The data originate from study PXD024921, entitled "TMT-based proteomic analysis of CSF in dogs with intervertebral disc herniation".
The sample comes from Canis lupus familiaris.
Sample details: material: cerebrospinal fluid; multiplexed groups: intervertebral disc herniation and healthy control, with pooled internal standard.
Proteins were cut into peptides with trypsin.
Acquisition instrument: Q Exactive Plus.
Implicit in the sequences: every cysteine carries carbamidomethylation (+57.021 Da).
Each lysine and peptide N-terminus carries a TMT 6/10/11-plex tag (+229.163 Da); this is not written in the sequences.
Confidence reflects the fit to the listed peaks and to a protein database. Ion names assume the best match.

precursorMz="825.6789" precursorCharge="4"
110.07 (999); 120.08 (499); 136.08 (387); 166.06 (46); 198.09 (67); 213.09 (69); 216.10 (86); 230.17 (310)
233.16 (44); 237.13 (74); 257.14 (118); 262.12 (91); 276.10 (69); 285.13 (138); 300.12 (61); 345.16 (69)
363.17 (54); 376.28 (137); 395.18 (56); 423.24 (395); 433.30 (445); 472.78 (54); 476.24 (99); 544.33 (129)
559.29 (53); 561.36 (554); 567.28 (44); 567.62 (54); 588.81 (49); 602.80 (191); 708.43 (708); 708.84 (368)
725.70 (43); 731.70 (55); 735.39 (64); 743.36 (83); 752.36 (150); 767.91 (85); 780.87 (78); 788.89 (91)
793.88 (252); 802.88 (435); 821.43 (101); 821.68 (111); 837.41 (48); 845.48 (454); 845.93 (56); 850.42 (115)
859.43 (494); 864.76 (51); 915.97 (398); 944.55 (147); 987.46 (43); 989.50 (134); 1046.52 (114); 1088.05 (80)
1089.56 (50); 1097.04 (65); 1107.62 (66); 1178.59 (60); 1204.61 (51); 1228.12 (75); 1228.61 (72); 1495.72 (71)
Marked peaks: 110.07 [H immonium], 120.08 [F immonium], 136.08 [Y immonium], 198.09 [internal NT-H2O], 213.09 [internal PD], 216.10 [internal NT], 230.17 [tag ion], 237.13 [internal VH], 257.14 [internal HF-CO], 262.12 [internal FN], 276.10 [internal MSG], 285.13 [internal HF], 300.12 [internal SPD], 345.16 [internal FNT-H2O], 363.17 [internal FNT], 376.28 [y1], 423.24 [y5^2], 433.30 [y2], 472.78 [y6^2], 476.24 [b2], 544.33 [y3-NH3], 559.29 [b8^2], 561.36 [y3], 602.80 [b9^2], 708.43 [y4], 708.84 [b11^2], 735.39 [y10^2], 743.36 [b12-H2O^2], 752.36 [b12^2], 793.88 [b13-H2O^2], 802.88 [b13^2], 821.43 [parent-NH3^4], 821.68 [parent-NH3^4+i], 845.48 [y5], 850.42 [b14-H2O^2], 859.43 [b14^2], 864.76 [b21^3], 915.97 [b15^2], 944.55 [y6], 987.46 [b7-NH3], 989.50 [b16^2], 1046.52 [b17^2], 1088.05 [b18-H2O^2], 1097.04 [b18^2], 1107.62 [y7], 1178.59 [b19^2], 1204.61 [b9], 1228.12 [b20^2]
Sequences that fit:
- MDRPMSGISPDSTLLFNTYVHFQGK (very strong, 99%)
Mods: only the fixed ones | Precursor error: -0.6 ppm | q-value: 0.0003 | Neutral mass: 3298.686 Da | Residues whose order the peaks leave open: M1-D2, R3-I8, P10-D11